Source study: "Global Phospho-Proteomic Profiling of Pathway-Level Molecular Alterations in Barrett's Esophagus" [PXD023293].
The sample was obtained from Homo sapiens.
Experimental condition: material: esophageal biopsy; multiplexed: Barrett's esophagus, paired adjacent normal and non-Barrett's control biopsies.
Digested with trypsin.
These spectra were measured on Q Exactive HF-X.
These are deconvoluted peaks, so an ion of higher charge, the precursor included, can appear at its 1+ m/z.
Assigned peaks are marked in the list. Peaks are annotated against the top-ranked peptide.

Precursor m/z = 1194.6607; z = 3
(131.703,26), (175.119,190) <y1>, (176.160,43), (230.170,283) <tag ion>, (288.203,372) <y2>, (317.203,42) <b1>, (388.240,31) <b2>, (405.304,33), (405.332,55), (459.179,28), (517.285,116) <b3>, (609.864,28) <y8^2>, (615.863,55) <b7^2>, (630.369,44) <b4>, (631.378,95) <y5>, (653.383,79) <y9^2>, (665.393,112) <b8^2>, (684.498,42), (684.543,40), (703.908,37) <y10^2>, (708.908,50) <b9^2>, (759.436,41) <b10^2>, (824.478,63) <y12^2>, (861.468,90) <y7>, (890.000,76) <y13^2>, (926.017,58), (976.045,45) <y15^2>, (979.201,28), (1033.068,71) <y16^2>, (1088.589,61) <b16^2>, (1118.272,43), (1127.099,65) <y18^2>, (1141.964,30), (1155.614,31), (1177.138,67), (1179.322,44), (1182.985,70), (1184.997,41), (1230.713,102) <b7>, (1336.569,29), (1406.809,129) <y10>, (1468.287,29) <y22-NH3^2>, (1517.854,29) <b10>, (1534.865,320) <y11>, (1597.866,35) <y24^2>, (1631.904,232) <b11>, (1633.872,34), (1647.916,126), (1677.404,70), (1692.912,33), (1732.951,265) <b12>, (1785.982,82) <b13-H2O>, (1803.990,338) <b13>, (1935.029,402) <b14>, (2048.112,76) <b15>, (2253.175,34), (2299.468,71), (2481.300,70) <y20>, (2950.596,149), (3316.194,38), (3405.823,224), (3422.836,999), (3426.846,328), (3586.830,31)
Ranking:
  (tmt)-SAELNK(tmt)EVSTNTAMIQTSK(tmt)TEITELR (confident, 99%)
Mods: a TMT 6/10/11-plex tag on the N-terminus, a TMT 6/10/11-plex tag on K6 and a TMT 6/10/11-plex tag on K19
Error: +0.3 ppm
Intensity explained: 59%
Bond coverage: 21 of 25
Protein: Keratin, type I cytoskeletal 13 (KRT13, P13646)
Neutral mass: 3580.960 Da
Order not fixed by the main ion series: N5-K6, T20-E21, I22-E24